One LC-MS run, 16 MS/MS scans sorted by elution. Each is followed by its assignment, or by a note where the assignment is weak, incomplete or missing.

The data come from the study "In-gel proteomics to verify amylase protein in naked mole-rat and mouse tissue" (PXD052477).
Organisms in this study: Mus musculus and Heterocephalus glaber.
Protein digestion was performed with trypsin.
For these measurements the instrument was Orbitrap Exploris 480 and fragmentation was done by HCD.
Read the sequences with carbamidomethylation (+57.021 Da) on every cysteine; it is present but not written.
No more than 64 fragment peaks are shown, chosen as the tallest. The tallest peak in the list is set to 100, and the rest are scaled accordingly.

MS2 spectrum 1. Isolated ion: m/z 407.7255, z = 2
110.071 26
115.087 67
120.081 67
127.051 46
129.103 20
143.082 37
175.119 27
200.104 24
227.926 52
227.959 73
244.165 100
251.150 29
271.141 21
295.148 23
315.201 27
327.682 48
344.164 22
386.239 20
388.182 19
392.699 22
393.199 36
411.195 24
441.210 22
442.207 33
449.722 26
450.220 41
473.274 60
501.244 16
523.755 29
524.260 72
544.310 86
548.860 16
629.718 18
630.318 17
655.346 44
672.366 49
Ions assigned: no ion series assigned
Best candidate: no peptide assigned

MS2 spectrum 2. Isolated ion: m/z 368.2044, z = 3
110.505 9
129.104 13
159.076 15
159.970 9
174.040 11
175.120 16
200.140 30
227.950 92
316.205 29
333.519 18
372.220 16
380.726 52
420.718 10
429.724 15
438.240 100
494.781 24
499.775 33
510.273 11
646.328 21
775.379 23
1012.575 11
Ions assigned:
y1 175.120
a2 200.140
y5^2 316.205
y6^2 380.726
y7-17^2 429.724
y7^2 438.240
y8^2 494.781
Best candidate: NIDEATKRR (98%)
Mods: none; Formula: C44H79N17O16; Mass error: +2.1 ppm

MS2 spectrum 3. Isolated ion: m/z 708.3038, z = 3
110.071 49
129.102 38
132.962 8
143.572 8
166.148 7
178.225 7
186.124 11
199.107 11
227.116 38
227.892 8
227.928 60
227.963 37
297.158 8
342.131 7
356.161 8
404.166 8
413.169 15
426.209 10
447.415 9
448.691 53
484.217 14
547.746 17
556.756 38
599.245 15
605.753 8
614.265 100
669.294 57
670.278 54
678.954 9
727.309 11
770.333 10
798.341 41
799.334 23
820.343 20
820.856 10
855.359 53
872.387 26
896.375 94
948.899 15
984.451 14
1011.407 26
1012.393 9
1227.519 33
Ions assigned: no ion series assigned
Best candidate: not identified

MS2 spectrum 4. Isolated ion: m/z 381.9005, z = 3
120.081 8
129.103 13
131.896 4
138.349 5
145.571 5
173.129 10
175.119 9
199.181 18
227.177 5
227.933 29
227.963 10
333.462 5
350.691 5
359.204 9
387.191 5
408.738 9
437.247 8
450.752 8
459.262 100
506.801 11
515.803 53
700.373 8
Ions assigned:
y1 175.119
a2 199.181
b2 227.177
y5-17^2 350.691
y5^2 359.204
y6^2 408.738
y7-17^2 450.752
y7^2 459.262
y8-18^2 506.801
y8^2 515.803
y5-17 700.373
Best candidate: LLTVKERER (95%)
Mods: none; Formula: C49H90N16O15; Mass error: +2.2 ppm

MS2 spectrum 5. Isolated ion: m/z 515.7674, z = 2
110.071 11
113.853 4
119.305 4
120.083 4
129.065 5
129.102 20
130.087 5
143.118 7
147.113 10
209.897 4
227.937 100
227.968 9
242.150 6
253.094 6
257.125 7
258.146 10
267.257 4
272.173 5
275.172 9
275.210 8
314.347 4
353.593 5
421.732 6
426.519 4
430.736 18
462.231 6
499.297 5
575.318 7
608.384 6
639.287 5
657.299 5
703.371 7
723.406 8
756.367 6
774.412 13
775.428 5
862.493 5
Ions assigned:
b2 129.065
b3 257.125
y4 462.231
y5 575.318
y6 703.371
y7 774.412
Best candidate: GAQAQLSEAR (90%) / ERQENVQK (5%)
The evidence is split between these peptides.
Mods: none; Formula: C41H71N15O16; Mass error: -0.1 ppm

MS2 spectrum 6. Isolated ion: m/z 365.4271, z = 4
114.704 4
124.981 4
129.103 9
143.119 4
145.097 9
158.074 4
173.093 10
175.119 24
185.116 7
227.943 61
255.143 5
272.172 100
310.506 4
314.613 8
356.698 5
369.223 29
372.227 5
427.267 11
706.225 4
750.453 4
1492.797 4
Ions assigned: no ion series assigned
Best candidate: unknown

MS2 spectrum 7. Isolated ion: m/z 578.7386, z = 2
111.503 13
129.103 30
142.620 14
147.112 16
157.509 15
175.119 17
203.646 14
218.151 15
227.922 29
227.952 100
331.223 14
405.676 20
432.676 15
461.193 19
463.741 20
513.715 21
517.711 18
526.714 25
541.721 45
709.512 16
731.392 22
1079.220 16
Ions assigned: no ion series assigned
Best candidate: unknown

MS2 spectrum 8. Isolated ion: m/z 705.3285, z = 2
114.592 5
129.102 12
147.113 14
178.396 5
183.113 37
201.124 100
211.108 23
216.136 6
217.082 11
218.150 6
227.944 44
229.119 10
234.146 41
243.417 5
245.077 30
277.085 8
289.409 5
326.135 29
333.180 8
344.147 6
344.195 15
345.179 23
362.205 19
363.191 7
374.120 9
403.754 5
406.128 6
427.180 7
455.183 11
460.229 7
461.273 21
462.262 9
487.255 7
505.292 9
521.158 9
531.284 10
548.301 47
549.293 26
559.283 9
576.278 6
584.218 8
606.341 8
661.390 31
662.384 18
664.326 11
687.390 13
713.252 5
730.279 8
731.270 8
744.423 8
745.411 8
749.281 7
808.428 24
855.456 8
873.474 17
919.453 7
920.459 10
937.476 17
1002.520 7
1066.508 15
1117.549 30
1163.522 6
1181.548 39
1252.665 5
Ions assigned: no ion series assigned
Best candidate: no peptide assigned
Part of the spectrum fits: EVDEQM(ox)LSVQSK [z=2] - y1 147.113, b2 229.119, y2 234.146, b3 344.147, y3 362.205, y4 461.273, y5 548.301, y6 661.390, y7 808.428

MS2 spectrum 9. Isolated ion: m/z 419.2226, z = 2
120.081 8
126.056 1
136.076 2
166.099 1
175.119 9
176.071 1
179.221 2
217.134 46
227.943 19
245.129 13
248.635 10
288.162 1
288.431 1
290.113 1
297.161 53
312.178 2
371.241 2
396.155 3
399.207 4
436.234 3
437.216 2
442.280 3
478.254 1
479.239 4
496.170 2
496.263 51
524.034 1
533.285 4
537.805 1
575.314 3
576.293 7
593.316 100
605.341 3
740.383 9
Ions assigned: no ion series assigned
Best candidate: no confident match

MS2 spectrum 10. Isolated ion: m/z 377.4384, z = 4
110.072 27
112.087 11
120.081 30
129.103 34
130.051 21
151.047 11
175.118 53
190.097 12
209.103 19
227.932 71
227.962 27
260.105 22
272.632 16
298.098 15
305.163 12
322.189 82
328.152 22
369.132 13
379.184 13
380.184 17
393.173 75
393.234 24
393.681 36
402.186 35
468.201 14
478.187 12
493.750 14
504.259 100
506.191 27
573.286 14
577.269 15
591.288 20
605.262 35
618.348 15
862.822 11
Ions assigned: no ion series assigned
Best candidate: no confident match

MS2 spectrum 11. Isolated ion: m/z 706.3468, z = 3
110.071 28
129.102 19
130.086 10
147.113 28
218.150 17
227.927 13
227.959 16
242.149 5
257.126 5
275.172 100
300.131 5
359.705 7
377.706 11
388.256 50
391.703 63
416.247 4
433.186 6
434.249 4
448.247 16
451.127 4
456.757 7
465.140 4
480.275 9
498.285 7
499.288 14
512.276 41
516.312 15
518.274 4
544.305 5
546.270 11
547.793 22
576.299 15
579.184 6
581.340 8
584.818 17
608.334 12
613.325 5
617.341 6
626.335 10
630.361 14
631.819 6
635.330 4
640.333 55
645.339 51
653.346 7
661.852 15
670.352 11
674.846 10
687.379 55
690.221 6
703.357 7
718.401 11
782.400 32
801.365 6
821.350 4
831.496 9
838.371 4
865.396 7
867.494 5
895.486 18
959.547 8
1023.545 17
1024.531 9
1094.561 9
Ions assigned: no ion series assigned
Best candidate: unidentified

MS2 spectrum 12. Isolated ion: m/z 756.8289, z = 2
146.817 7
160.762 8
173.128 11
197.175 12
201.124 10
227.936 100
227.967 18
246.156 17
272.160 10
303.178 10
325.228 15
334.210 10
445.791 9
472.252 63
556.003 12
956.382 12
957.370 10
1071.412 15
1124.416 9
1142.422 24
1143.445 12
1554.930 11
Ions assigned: no ion series assigned
Best candidate: no confident match

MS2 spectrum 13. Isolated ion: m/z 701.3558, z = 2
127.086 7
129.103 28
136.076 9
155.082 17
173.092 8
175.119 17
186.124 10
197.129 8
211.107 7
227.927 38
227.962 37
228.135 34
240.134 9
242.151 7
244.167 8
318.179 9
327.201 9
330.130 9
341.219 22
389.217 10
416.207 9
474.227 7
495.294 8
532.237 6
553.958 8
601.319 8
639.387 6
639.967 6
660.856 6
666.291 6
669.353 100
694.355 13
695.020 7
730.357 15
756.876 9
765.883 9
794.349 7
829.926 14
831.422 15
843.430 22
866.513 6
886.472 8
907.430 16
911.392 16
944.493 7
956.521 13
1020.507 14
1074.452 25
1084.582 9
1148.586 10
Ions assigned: no ion series assigned
Best candidate: unidentified
Part of the spectrum fits: GPVQLIQQSEM(ox)R [z=2] - b2 155.082, y1 175.119, b5 495.294, y5 666.291, y6 794.349, y7 907.430, y8 1020.507

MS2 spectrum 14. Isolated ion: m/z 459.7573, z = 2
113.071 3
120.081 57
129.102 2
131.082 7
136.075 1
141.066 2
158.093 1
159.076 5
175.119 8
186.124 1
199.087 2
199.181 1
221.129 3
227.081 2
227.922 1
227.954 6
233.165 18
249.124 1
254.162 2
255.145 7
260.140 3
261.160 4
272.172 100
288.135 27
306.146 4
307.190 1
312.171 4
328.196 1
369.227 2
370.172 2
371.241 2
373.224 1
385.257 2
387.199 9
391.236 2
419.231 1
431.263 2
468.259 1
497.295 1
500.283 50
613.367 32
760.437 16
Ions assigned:
immonium F 120.081
a2 131.082
b2-18 141.066
y1-17 158.093
b2 159.076
y1 175.119
b3-18 288.135
b3 306.146
y5^2 307.190
y5 613.367
y6 760.437
Best candidate: ASFDPILR (30%)

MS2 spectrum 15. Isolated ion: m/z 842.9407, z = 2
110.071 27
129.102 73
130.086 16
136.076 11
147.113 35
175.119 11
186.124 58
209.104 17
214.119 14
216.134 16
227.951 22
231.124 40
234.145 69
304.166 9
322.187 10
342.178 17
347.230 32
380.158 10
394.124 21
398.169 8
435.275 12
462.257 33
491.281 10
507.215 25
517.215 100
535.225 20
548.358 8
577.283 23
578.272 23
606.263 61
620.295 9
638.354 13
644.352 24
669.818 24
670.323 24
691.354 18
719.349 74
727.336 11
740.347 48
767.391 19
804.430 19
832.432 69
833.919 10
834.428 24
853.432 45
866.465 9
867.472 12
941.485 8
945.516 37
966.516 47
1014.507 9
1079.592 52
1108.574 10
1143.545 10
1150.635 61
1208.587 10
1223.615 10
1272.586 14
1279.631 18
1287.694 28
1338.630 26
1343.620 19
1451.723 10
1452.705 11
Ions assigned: no ion series assigned
Best candidate: unknown
Part of the spectrum fits: NVQAEEM(ox)VEFSSGLK [z=2] - y1 147.113, b2 214.119, b3 342.178, y5 491.281, y6 638.354, y7 767.391, y8 866.465

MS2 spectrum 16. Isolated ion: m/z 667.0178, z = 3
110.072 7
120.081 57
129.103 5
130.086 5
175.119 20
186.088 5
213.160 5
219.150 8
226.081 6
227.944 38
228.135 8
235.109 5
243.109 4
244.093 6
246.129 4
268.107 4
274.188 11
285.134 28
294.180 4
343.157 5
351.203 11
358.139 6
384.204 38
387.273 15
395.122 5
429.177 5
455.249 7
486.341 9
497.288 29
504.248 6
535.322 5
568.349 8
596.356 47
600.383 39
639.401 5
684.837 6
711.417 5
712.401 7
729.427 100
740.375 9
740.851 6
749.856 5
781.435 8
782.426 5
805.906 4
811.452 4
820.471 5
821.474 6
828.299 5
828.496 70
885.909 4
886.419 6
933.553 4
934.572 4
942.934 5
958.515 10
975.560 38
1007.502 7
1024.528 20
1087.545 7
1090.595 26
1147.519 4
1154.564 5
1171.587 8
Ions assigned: no ion series assigned
Best candidate: no confident match
Part of the spectrum fits: FHVLVANQDFVENVLVR [z=3] - y1 175.119, y2 274.188, b2 285.134, b3 384.204, y3 387.273, y4 486.341, b4 497.288, b5 596.356, y5 600.383, y6 729.427, b7 781.435, y7 828.496, y8 975.560, b9 1024.528, y9 1090.595, b10 1171.587